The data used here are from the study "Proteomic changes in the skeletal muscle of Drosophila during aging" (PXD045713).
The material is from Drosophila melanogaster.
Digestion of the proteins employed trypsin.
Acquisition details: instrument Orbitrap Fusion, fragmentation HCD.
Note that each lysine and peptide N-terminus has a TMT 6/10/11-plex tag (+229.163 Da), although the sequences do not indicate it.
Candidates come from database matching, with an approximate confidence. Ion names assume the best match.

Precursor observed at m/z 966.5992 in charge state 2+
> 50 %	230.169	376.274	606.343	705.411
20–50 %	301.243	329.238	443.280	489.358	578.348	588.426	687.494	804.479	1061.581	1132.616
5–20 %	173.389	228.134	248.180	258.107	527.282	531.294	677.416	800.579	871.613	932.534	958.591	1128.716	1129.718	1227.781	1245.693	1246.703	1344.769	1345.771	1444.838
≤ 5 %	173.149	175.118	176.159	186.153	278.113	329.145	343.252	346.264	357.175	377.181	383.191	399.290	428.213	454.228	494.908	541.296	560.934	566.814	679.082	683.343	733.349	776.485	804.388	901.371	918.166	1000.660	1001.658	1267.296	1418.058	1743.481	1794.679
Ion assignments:
376.274 y1
489.358 y2
588.426 y3
687.494 y4
800.579 y5
871.613 y6
1000.660 y7
1128.716 y8
1227.781 y9
329.238 b1
443.280 b2
606.343 b3
705.411 b4
804.479 b5
932.534 b6
1061.581 b7
1132.616 b8
1245.693 b9
1344.769 b10
301.243 a1
578.348 a3
677.416 a4
776.485 a5
228.134 VQ internal
258.107 QE internal
278.113 NY internal
329.145 QEA internal
357.175 VQE internal
377.181 NYV internal
428.213 VQEA internal
230.169 tag ion
1001.658 y7 isotope
1129.718 y8 isotope
1246.703 b9 isotope
1345.771 b10 isotope
Rank 1: VNYVVQEAIVVIK
Est. probability: 0.99
Lower-ranked matches: -
Mass error: -1.2 ppm
Explained intensity: 86%
Bonds covered: 12 of 12
From protein: AP complex subunit beta (AP-1-2beta, Q24253)
Protein positions: 404-416
Taxon: Drosophila melanogaster
Order not fixed by the main ion series: none